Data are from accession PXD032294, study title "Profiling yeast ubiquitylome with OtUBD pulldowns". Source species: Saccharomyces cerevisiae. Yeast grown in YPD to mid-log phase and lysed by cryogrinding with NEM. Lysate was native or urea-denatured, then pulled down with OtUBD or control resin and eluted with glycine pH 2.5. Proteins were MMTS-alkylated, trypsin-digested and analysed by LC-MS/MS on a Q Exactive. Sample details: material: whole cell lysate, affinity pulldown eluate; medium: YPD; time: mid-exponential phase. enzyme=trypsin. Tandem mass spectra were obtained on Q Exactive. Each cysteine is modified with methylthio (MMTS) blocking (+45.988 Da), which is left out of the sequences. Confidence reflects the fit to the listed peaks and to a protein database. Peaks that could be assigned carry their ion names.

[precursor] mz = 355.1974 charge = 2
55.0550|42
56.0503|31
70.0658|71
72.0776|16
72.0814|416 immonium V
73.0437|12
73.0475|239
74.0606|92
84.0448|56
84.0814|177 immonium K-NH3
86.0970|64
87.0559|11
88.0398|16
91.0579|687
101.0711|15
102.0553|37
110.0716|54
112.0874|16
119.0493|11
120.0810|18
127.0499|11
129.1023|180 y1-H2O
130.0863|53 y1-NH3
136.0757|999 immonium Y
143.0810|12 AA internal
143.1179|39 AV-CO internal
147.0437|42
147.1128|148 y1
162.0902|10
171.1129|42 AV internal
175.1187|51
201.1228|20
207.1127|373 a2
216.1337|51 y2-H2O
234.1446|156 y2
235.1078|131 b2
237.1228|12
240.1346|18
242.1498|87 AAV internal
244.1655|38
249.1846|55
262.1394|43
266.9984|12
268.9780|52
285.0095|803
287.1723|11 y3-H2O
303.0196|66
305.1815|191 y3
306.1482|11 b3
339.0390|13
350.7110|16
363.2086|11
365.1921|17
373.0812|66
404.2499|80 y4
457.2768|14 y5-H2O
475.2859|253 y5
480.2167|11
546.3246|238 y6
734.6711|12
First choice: YAAVASK (high)
Formula: C32H52N8O10 | Monoisotopic mass: 708.3806 Da | Share of listed intensity explained: 56% | Bonds covered: 6 of 6 | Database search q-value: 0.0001 | Precursor neutral mass: 708.380 Da